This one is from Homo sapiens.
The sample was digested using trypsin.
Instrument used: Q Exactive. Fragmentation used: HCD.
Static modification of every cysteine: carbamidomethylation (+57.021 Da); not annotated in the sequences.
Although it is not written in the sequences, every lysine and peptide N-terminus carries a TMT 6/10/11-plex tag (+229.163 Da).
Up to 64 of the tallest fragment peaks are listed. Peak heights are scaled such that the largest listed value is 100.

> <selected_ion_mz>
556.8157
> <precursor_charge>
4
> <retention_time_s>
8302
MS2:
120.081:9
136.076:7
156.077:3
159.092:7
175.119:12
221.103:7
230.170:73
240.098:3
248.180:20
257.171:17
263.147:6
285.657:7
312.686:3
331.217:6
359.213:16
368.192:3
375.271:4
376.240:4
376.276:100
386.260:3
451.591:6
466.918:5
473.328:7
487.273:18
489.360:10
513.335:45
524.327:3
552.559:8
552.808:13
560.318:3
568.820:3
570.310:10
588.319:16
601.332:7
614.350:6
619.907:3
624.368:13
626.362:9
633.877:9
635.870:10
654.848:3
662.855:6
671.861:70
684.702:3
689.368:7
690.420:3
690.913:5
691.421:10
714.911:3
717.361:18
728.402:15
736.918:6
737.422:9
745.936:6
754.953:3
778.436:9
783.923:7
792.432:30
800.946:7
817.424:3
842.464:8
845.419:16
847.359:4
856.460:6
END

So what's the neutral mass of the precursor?
It is 2223.234 Da, since (m/z − 1.00728) × 4 gives that value.

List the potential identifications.
EQTEQILRDIQQHK
Probability: 0.99
Next best: none found

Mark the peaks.
230.17 whole tag | 257.17 y2++ | 312.69 y3-NH3++ | 331.22 a1 | 359.21 b1 | 376.28 y1 | 487.27 b2 | 513.34 y2 | 552.56 precursor-NH3++++ | 552.81 precursor-NH3++++ isotope | 560.32 a3 | 568.82 y7-NH3++ | 570.31 b3-H2O | 588.32 b3 | 614.35 b8++ | 624.37 y3-NH3 | 633.88 y8++ | 662.86 b9-H2O++ | 671.86 b9++ | 689.37 a4 | 690.42 y9++ | 717.36 b4 | 728.40 b10++ | 745.94 y10-NH3++ | 783.92 b11-NH3++ | 792.43 b11++ | 817.42 a5 | 845.42 b5 | 856.46 b12++

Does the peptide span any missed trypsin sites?
missed=1; after R8.

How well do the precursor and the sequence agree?
The error is -1.8 ppm relative to the theoretical m/z of 556.8167.